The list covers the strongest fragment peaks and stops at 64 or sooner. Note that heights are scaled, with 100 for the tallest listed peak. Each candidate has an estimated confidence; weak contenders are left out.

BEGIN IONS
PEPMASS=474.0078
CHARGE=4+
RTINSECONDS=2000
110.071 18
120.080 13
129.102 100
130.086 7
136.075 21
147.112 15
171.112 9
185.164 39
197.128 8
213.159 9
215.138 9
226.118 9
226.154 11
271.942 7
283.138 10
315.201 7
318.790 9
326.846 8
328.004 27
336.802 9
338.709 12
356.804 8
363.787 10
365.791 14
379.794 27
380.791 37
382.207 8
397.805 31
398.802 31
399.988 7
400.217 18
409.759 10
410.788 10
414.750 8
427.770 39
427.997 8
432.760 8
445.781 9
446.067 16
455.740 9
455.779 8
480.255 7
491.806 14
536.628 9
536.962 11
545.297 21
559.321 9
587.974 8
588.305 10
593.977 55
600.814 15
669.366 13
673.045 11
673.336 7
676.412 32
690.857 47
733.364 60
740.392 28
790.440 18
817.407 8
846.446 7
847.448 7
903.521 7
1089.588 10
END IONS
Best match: IGDKVYQGEITEREKK (high)
Modifications: none | Elemental formula: C82H137N23O28 | Precursor error: +0.9 ppm | Share of listed intensity explained: 36% | Cleavages seen: 9 of 15 | Protein: Inter-alpha-trypsin inhibitor heavy chain H5 (ITIH5, Q86UX2) | Location: 102-117 | Taxon: Homo sapiens | Precursor neutral mass: 1892.002 Da
Peak assignments:
129.102 y1-H2O
593.977 y15+++
690.857 y11++
740.392 y12++
545.297 y9++
136.075 imm Y
790.440 y6
400.217 int. GDKV
147.112 y1
600.814 y10-NH3++
536.962 y13+++ isotope
1089.588 y9
536.628 y13+++
171.112 b2
130.086 y1-NH3
903.521 y7

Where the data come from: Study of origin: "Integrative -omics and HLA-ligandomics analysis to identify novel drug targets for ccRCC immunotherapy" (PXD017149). Sample species: Homo sapiens. The sample: material: tumor tissue; clinical group: clear cell renal cell carcinoma; extract: HLA class II peptides (Tü39 and L243 immunoprecipitation). The samples were not digested with a protease. Fragmentation: HCD; instrument: LTQ Orbitrap.